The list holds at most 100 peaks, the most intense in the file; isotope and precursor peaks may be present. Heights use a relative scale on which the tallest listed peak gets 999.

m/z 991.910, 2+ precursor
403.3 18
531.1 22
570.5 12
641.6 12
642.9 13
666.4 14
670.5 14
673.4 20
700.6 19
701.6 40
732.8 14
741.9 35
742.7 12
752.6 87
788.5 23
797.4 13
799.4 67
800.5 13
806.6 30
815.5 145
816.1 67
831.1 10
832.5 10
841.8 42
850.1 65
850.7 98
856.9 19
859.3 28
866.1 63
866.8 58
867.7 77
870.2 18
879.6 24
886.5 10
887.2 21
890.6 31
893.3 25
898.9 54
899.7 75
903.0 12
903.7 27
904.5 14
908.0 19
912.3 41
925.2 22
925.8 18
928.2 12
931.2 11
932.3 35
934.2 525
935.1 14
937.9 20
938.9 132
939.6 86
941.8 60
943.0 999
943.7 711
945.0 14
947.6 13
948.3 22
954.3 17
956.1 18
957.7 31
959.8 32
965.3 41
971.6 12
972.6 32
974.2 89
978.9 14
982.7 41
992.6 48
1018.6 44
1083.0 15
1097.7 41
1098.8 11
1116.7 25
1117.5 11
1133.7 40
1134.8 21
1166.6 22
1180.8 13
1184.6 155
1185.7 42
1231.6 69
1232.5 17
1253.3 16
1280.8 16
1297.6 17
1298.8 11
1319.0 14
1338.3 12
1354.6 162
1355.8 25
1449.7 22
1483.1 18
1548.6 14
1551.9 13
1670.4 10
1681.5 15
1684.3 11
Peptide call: ADS(ph)FKGISDDDSTQTGMK
Confidence in the match: 0.99
Not ruled out: none in contention
Calculated mass: 1981.7976 Da
Matched intensity: 42%
Source protein: Type IV inositol polyphosphate 5-phosphatase 3 (IP5P3, Q8H0Z6)
Residues: 304-321
Measured neutral mass: 1981.805 Da
Stretches of unproven order: A1-S3, F4-K5, G6-I7, S12-K18
Peak assignments: {"943.0": "p-98^2", "1354.6": "y(13)", "1184.6": "y(11)", "815.5": "y(15)^2", "752.6": "y(7)", "867.7": "y(8)", "1231.6": "b(11)", "799.4": "b(7)", "850.1": "y(16)-98^2", "1018.6": "b(10)-98", "1185.7": "y(11) isotope", "1097.7": "y(10)", "982.7": "y(9)", "1133.7": "b(11)-98", "701.6": "b(7)-98", "903.7": "b(9)-98", "1116.7": "b(10)", "788.5": "b(8)-98", "1166.6": "y(11)-18", "1449.7": "b(14)-98", "1134.8": "b(11)-98 isotope", "403.3": "b(4)-98", "1232.5": "b(11) isotope", "904.5": "b(9)-98 isotope", "800.5": "b(7) isotope", "1117.5": "b(10) isotope", "1098.8": "y(10) isotope"}

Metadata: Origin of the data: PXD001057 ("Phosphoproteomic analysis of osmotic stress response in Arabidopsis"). Species of origin: Arabidopsis thaliana. Sample details: strain: Columbia-0; genotype: wild type; time: 10 d growth, 5 min treatment; medium: modified Murashige and Skoog liquid medium with 1% sucrose; extract: soluble fraction, phosphopeptides enriched by TiO2; fraction: SCX fraction 8. Instrument: LTQ Orbitrap. Fragment masses are of low resolution, good to about 0.5 m/z.